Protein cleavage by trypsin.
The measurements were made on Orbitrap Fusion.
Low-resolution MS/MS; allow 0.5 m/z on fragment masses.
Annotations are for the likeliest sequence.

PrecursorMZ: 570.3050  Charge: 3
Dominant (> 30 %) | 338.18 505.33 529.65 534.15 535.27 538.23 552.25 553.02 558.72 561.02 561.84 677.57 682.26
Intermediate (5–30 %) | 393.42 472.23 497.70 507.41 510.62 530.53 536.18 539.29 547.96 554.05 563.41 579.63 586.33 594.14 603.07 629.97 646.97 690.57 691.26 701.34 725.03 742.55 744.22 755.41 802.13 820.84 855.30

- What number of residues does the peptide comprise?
  Number of residues: 15.

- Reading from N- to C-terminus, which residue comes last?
  R, that is, arginine.

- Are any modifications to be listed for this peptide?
  No reportable modification.

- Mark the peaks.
  y2 338.18 | y4 538.23 | y10++ 603.07 | b7 701.34 | b9++ 472.23 | b10++ 529.65 | b11++ 586.33 | b12++ 629.97 | y4 isotope 539.29

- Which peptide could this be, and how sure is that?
    NHGPVPVLEDISLYR	very strong

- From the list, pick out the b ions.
  b7, b9, b10, b11 and b12.

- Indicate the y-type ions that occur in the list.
  y2, y4 and y10.

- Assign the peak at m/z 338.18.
  m/z 338.18 is labelled y2, which refers to the last 2 residues (YR), charge 1+.

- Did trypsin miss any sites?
  No missed cleavages.